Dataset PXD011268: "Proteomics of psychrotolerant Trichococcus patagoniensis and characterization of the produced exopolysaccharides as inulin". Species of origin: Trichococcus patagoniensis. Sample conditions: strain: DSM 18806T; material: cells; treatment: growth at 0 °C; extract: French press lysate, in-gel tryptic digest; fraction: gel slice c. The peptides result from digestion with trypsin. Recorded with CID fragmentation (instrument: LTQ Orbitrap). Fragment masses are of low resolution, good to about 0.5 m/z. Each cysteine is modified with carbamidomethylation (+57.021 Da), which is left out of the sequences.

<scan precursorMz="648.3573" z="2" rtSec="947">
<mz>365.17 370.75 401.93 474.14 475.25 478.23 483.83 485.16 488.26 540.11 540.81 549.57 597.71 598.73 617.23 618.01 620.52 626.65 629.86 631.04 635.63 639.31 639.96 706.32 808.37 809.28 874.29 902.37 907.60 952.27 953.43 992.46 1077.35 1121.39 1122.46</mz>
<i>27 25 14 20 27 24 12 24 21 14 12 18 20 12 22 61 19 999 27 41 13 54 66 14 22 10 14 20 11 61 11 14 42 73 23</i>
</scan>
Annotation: 488.26 is y4; 617.23 is y5 +E; 485.16 is y8^2 +PVR; 597.71 is y10^2 +PQ; 808.37 is b7; 992.46 is b9 +AI; 1121.39 is b10 +E; 639.31 is precursor-H2O^2; 809.28 is b7 isotope; 1122.46 is b10 isotope
Top candidate: TPQPVREAIER
Estimated confidence: 0.99
Other contenders: nothing close
Modifications: none
Intensity explained: 15%
Bonds covered: 6 of 10
Neutral mass: 1294.700 Da